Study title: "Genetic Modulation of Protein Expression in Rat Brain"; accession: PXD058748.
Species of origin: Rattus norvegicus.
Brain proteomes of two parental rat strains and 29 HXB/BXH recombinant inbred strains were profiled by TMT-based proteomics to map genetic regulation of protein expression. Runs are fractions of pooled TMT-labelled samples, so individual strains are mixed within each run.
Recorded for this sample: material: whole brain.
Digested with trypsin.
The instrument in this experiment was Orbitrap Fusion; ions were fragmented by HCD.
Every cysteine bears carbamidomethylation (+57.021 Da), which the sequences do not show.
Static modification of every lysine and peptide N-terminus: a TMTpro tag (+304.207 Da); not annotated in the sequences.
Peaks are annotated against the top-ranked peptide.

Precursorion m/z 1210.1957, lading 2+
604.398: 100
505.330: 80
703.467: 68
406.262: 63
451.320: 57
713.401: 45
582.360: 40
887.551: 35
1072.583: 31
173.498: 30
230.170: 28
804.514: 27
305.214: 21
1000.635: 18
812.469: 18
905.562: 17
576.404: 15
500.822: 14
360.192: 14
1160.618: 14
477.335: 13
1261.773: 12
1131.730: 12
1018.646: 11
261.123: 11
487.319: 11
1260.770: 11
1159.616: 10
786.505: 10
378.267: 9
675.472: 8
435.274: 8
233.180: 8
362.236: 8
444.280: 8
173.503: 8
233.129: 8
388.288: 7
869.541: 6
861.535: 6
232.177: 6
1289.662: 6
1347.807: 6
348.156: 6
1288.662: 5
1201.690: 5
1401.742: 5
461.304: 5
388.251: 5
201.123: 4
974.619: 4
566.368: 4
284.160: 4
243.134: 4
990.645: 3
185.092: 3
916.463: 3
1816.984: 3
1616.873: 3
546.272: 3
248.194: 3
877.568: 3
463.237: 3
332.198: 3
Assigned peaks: 451.32: y1, 582.36: y2, 713.40: y3, 812.47: y4, 1072.58: y6, 1159.62: y7, 1288.66: y8, 1401.74: y9, 406.26: b1, 505.33: b2, 604.40: b3, 703.47: b4, 804.51: b5, 905.56: b6, 1018.65: b7, 1131.73: b8, 1260.77: b9, 1347.81: b10, 487.32: b2-18, 786.51: b5-18, 887.55: b6-18, 1000.64: b7-18, 378.27: a1, 477.34: a2, 576.40: a3, 675.47: a4, 877.57: a6, 990.65: a7, 1201.69: parent-17(2+), 185.09: SP internal, 201.12: VT internal, 233.13: PY-28 internal, 243.13: LE internal, 261.12: PY internal, 348.16: SPY internal, 360.19: PYV internal, 305.21: intact tag, 1160.62: y7+i, 1261.77: b9+i, 1289.66: y8+i
Hits:
1. TVVVTTILESPYVMMK	99%
Mass error: +0.2 ppm; Intensity explained: 82%; Taxon: Rattus norvegicus; Order taken from the database: P11-Y12